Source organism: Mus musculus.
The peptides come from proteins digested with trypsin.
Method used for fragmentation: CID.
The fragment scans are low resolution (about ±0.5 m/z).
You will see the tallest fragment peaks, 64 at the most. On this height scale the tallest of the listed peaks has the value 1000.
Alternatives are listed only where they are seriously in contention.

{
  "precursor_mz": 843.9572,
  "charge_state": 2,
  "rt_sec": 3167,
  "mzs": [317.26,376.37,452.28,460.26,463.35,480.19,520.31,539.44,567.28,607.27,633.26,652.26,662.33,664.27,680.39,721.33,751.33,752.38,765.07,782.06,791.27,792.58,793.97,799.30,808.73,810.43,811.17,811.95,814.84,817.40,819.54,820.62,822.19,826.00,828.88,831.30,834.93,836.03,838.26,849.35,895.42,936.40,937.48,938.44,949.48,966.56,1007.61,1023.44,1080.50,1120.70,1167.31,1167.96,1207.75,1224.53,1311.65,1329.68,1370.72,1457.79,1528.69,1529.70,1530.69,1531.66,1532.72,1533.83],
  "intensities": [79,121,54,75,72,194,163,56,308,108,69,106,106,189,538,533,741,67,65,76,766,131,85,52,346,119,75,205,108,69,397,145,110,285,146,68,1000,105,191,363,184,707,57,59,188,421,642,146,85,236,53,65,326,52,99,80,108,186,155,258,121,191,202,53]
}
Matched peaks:
* 376.37 = y1 +K[TMT6plex]
* 463.35 = y2 +S
* 520.31 = y3 +G
* 607.27 = y4 +S
* 664.27 = y5 +G
* 721.33 = y6 +G
* 792.58 = y7 +A
* 849.35 = y8 +G
* 936.40 = y9 +S
* 1007.61 = y10 +A
* 1120.70 = y11 +L
* 1207.75 = y12 +S
* 1370.72 = y13 +Y
* 317.26 = b1 +[TMT6plex]-S
* 480.19 = b2 +Y
* 567.28 = b3 +S
* 680.39 = b4 +L
* 751.33 = b5 +A
* 838.26 = b6 +S
* 895.42 = b7 +G
* 966.56 = b8 +A
* 1023.44 = b9 +G
* 1080.50 = b10 +G
* 1167.31 = b11 +S
* 1224.53 = b12 +G
* 1311.65 = b13 +S
* 831.30 = y8-H2O
* 662.33 = b4-H2O
* 452.28 = a2
* 539.44 = a3
* 652.26 = a4
* 810.43 = a6
* 938.44 = a8
* 834.93 = precursor-H2O 2+
* 752.38 = b5 13C
* 937.48 = y9 13C
Best candidate: [TMT6plex]-SYSLASGAGGSGSK[TMT6plex]
Assignment confidence: firm, 99%
Formula: C66[13C]8H121N17[15N]2O25 | From protein: Ras-related protein Rab-40C (Rab40c, Q8VHQ4) | Residues: 240-253 | Observed mass: 1685.900 Da | Residues the ladder does not order: none